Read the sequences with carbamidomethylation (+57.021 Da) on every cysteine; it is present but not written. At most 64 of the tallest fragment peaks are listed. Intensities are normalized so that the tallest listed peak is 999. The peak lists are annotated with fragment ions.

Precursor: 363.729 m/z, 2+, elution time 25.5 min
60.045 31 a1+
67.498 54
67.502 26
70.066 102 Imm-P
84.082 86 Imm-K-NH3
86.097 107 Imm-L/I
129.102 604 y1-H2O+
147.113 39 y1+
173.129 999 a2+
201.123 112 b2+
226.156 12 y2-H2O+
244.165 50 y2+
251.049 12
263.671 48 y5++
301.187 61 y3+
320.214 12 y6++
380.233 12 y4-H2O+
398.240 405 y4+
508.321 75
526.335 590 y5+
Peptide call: SIKPGPK - high
Mods: none; Matched intensity: 95%; Cleavages seen: 6 of 6; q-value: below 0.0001; Protein match: Uncharacterized protein (PP_0023, Q88RV6); Organism: Pseudomonas putida; Measured neutral mass: 725.443 Da

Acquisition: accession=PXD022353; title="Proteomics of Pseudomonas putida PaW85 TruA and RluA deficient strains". Sample: Pseudomonas putida KT2440. Sample conditions: strain: PaW85 (KT2440 isogenic); material: whole cells; genotype: wild type; medium: M9 glucose + casamino acids; time: mid-log phase. Proteolysis was carried out with trypsin. The mass spectrometer was LTQ Orbitrap XL.